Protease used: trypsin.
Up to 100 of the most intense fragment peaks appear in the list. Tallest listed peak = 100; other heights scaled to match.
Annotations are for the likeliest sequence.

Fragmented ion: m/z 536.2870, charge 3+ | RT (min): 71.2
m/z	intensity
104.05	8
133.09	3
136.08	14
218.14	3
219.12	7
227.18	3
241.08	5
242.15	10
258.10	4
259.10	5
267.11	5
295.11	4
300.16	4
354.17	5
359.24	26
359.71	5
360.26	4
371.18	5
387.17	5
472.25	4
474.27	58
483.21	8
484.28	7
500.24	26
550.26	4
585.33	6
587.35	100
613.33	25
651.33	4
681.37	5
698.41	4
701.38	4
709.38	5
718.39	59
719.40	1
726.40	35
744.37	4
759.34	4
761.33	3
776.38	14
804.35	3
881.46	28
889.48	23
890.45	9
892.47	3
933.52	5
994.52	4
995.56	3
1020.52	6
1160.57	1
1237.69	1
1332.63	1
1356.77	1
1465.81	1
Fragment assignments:
y3 359.24
y4 474.27
y5 587.35
y6 718.39
y6++ 359.71
y7 881.46
b2 242.15
b4 500.24
b5 613.33
b6 726.40
b7 889.48
b8 1020.52
y6-NH3 701.38
b3-NH3 354.17
b4-NH3 483.21
b6-NH3 709.38
a6 698.41
internal-IL 227.18
internal-YM 295.11
immonium M 104.05
immonium Y 136.08
Sequences that fit:
* IQEEILYMLDALR, probability 99%
Mods: none
Monoisotopic mass: 1605.8436 Da
Precursor mass error: -2.8 ppm
Intensity explained: 77%
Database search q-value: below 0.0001
Neutral mass: 1605.839 Da
Order not shown by the fragments: I1-Q2, A11-R13